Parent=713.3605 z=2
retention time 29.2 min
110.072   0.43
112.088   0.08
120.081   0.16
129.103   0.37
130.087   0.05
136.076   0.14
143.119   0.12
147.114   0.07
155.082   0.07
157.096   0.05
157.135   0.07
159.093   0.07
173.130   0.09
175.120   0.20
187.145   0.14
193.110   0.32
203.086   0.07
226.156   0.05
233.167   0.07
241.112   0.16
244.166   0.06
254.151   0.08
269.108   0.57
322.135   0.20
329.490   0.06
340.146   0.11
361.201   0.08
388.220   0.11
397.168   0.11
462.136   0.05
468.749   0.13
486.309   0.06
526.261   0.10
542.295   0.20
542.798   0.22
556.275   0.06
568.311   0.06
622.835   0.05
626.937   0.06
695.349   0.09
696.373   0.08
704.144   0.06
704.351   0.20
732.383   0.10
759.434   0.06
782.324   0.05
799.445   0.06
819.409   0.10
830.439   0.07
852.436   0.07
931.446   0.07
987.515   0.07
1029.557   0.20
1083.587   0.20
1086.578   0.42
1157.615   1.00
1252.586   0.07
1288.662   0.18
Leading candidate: HMAGPLSGLSGGWR (99%)
Error: +5.7 ppm
Intensity explained: 52%
Backbone bonds with an ion: 8 of 13
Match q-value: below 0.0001
From protein: ABC transporter ATP-binding protein (C3Y92_13575, A0A4P6HLX5)
Precursor neutral mass: 1424.706 Da
Fragment annotation: 110.07 immonium H, 112.09 immonium R-17, 155.08 int GP, 159.09 immonium W, 175.12 y(1), 203.09 int MA, 241.11 a(2), 269.11 b(2), 322.14 b(3)-18, 340.15 b(3), 361.20 y(2), 397.17 b(4), 704.35 p-18^2, 732.38 y(7), 819.41 y(8), 1029.56 y(10), 1086.58 y(11), 1157.62 y(12), 1288.66 y(13)

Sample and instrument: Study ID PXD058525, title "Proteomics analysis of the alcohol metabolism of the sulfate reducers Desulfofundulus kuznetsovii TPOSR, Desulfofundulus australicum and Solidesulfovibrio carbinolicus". Experimental condition: material: cells; genotype: wild type; treatment: electron donor: methanol; dose: 20 mM; medium: sulfate basal medium with cobalt and vitamin B12; time: mid-exponential phase. For digestion, trypsin was used. Mass spectrometer Orbitrap Exploris 480, fragmentation HCD.